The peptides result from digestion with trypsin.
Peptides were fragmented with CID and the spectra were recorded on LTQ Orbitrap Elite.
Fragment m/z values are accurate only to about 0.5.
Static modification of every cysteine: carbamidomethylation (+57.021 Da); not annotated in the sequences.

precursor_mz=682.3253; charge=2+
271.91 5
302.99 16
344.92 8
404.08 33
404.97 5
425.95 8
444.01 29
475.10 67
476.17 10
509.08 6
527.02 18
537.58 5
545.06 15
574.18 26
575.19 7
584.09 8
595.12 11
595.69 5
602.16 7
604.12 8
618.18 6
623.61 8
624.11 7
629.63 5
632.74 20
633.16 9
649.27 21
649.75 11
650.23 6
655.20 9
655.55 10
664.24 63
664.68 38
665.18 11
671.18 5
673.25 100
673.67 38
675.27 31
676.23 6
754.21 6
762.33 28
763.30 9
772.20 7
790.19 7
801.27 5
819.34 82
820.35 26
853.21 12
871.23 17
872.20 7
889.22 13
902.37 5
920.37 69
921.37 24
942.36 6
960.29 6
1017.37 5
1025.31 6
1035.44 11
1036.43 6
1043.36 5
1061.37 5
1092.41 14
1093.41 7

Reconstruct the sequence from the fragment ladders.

Precursor: m/z 682.3253; charge: 2+; neutral mass: 1362.636 Da.

y series | from C-terminus | start H2O + H+ (19.018):
y? 302.99: +283.97 = possibly F + H, or H + M(+15.99), or K/Q + R (order not shown)
y? 404.08: +101.09 = T
y? 475.10: +71.02 = A
y? 574.18: +99.08 = V
y? 675.27: +101.09 = T
y? 762.33: +87.06 = S
y? 819.34: +57.01 = G
y? 920.37: +101.03 = T
y? 1035.44: +115.07 = D
y? 1092.41: +56.97 = G
Subtract the last y ion from the whole peptide (MH+): 271.23 = possibly D + R (order not shown)

b ions: N-terminus first, starting mass one proton (1.007):
b? 271.91: +270.90 = possibly D + R (order not shown)
b? 444.01: +172.10 = possibly A + T, or D + G (order not shown)
b? 545.06: +101.05 = T
b? 602.16: +57.10 = G
b? 790.19: +188.03 = possibly G + M, or S + T (order not shown)
b? 889.22: +99.03 = V
b? 960.29: +71.07 = A
b? 1061.37: +101.08 = T
Interval from the last b ion to the full peptide (MH+ less H2O): 284.26 = possibly F + H, or H + M(+15.99), or K/Q + R (order not shown)

These steps get as far as (270.90 Da)GDTGSTVAT(283.97 Da), leaving the gaps open.

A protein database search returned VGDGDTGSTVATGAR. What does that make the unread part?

The gap of 270.90 is VGD, calculated 271.117.
The gap of 283.97 is GAR, calculated 284.160.
Total: 1362.638 Da calculated, 1362.636 Da from the precursor.

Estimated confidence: firm
Fragment annotation: 673.25 -> precursor-H2O²⁺ | 819.34 -> y9 | 920.37 -> y10 | 475.10 -> y5 | 404.08 -> y4 | 675.27 -> y7 | 444.01 -> b5 | 762.33 -> y8 | 574.18 -> y6 | 820.35 -> y9 isotope | 921.37 -> y10 isotope | 632.74 -> y14²⁺ | 527.02 -> b6-H2O | 871.23 -> b10-H2O | 302.99 -> y3 | 545.06 -> b6 | 1092.41 -> y12 | 889.22 -> b10 | 1035.44 -> y11 | 476.17 -> y5 isotope | 763.30 -> y8 isotope | 604.12 -> y13²⁺ | 425.95 -> b5-H2O | 584.09 -> b7-H2O | 772.20 -> b9-H2O | 872.20 -> b10-H2O isotope | 790.19 -> b9 | 575.19 -> y6 isotope | 602.16 -> b7 | 1093.41 -> y12 isotope | 1036.43 -> y11 isotope | 676.23 -> y7 isotope | 960.29 -> b11 | 942.36 -> b11-H2O | 1043.36 -> b12-H2O | 404.97 -> y4 isotope | 671.18 -> b8-H2O | 1061.37 -> b12 | 801.27 -> y9-H2O | 271.91 -> b3 | 902.37 -> y10-H2O | 1017.37 -> y11-H2O